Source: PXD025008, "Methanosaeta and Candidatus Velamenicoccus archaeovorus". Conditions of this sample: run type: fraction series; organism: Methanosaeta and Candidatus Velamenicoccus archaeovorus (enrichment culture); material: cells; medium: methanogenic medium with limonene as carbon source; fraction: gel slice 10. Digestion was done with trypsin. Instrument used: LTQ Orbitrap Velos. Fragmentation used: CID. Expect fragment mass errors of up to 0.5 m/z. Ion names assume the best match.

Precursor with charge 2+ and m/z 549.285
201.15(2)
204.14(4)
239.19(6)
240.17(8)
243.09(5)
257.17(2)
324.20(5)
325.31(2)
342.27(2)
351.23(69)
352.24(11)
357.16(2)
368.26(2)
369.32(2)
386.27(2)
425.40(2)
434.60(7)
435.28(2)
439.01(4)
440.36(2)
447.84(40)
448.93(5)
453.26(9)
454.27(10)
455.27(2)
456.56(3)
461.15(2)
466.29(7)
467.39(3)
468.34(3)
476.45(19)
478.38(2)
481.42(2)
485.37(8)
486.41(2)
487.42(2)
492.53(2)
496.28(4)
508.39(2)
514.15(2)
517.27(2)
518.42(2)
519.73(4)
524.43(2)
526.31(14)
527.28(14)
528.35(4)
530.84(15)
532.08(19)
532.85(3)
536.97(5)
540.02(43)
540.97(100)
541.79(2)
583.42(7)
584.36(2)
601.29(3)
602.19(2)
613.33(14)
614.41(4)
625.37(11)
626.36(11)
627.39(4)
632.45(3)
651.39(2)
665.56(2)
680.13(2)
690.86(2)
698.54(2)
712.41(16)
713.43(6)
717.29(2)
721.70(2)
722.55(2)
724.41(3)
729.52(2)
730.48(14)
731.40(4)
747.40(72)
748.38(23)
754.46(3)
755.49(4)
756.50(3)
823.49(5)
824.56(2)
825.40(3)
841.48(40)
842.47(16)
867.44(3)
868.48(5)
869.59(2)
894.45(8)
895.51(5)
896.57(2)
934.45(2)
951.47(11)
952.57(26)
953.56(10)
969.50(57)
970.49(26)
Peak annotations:
- y2, 204.14
- b2-H2O, 239.19
- b2-NH3, 240.17
- y3, 351.23
- y3 isotope, 352.24
- b3, 386.27
- b7^2, 447.84
- y4, 466.29
- b4-NH3, 468.34
- b8^2 or y8-H2O^2, 476.45
- precursor-H2O^2, 540.02
- y5, 613.33
- b5, 632.45
- y6, 712.41
- y6 isotope, 713.43
- b6, 747.40
- b6 isotope, 748.38
- y7-H2O, 823.49
- y7-H2O isotope, 824.56
- y7, 841.48
- y7 isotope, 842.47
- b7, 894.45
- b7 isotope, 895.51
- b8, 951.47
- y8-NH3, 952.57
- y8-NH3 isotope, 953.56
- y8, 969.50
- y8 isotope, 970.49
Best match: KQEVFDFGK 99%
PTMs: none
Chemical formula: C51H76N12O15
Theoretical neutral mass: 1096.5553 Da
Bonds covered: 8 of 8
Measured neutral mass: 1096.555 Da
Order not shown by the fragments: none